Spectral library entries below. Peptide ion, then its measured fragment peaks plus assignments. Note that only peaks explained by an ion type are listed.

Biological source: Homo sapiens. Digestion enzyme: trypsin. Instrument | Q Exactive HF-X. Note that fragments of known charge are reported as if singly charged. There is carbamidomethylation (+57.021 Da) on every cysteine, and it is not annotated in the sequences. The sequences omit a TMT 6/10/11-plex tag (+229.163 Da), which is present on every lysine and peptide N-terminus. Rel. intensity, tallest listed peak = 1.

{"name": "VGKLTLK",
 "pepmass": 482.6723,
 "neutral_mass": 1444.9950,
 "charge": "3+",
 "peaks": [[230.171,1.000,"cleaved tag"],[301.244,0.064,"a1"],[329.239,0.061,"b1"],[376.276,0.260,"y1"],[386.261,0.056,"b2"],[489.362,0.028,"y2"],[590.410,0.040,"y3"],[703.494,0.026,"y4"],[715.525,0.028,"a3"],[743.520,0.029,"b3"],[957.653,0.045,"b5"],[1117.774,0.109,"y6"]]}
Confidence: 99%

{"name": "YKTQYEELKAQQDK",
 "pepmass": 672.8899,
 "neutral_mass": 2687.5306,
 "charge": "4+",
 "peaks": [[230.171,1.000,"cleaved tag"],[375.750,0.064,"b2^2"],[376.277,0.464,"y1"],[393.235,0.066,"b1"],[490.302,0.295,"b4^2"],[619.363,0.140,"y3"],[722.498,0.063,"a2"],[747.422,0.127,"y4"],[818.459,0.222,"y5"],[851.542,0.077,"b3"],[1175.718,0.068,"y6"],[1243.712,0.078,"a6"],[1271.707,0.220,"b6"],[1288.804,0.091,"y7"],[1372.753,0.076,"a7"],[1400.750,0.342,"b7"],[1417.845,0.094,"y8"],[1513.836,0.132,"b8"],[1546.890,0.081,"y9"],[1709.952,0.153,"y10"],[1871.094,0.188,"b9"],[1939.059,0.069,"y12"],[1942.131,0.109,"b10"],[2070.191,0.137,"b11"],[2198.250,0.065,"b12"],[2313.274,0.270,"b13"]]}
Confidence: 99%

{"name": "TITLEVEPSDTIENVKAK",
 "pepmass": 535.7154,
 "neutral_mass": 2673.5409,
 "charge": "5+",
 "peaks": [[102.055,0.369,"imm E"],[157.097,0.130,"int(PS-CO)"],[185.092,0.133,"int(PS)"],[201.124,0.123,"int(EV-CO)"],[229.119,0.084,"int(EV)"],[230.171,0.559,"cleaved tag"],[243.134,0.080,"int(LE)"],[282.109,0.126,"int(PSD-H2O)"],[286.104,0.088,"int(SDT-H2O)"],[300.120,0.276,"int(PSD)"],[304.114,0.064,"int(SDT)"],[331.219,0.195,"b1"],[376.277,0.404,"y1"],[401.167,0.171,"int(PSDT)"],[444.303,0.282,"b2"],[447.314,0.288,"y2"],[527.340,0.307,"b3-H2O"],[545.351,0.661,"b3"],[640.424,0.116,"b4-H2O"],[658.435,0.419,"b4"],[759.485,0.068,"a5"],[787.478,0.798,"b5"],[804.572,0.663,"y3"],[886.547,0.186,"b6"],[903.641,0.287,"y4"],[1015.590,0.270,"b7"],[1017.684,0.799,"y5"],[1128.711,0.251,"y6-H2O"],[1146.727,1.000,"y6"],[1259.809,0.207,"y7"],[1360.860,0.173,"y8"],[1475.886,0.133,"y9"],[1562.920,0.245,"y10"],[1659.971,0.085,"y11"]]}
Confidence: 99%